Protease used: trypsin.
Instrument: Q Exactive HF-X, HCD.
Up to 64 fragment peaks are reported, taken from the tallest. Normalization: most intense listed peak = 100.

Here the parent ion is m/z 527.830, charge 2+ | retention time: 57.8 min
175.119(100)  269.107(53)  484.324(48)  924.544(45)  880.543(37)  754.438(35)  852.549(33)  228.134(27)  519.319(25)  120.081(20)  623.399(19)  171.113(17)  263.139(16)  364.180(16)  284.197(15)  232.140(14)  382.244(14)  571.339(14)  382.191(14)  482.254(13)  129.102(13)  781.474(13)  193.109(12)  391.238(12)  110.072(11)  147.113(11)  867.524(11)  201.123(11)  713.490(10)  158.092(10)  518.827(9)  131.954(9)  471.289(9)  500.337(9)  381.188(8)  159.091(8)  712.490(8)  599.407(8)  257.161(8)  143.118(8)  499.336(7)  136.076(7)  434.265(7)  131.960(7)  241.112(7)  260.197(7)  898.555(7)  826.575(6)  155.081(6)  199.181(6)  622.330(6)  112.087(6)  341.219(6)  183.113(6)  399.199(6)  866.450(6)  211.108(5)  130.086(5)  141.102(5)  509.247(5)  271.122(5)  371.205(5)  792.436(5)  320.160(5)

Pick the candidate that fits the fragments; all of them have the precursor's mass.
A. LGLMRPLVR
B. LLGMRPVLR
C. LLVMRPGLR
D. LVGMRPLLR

Candidate A.

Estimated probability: 99%
Annotation: 112.087 imm(R-17); 143.118 a2; 158.092 y1-17; 171.113 b2; 175.119 y1; 257.161 y2-17; 284.197 b3; 391.238 b7(2+); 434.265 y7-17(2+); 471.289 y8(2+); 484.324 y4; 518.827 prec-18(2+); 519.319 prec-17(2+); 571.339 b5; 623.399 y5-17; 754.438 y6-17; 781.474 b7; 852.549 a8; 867.524 y7-17; 880.543 b8; 924.544 y8-17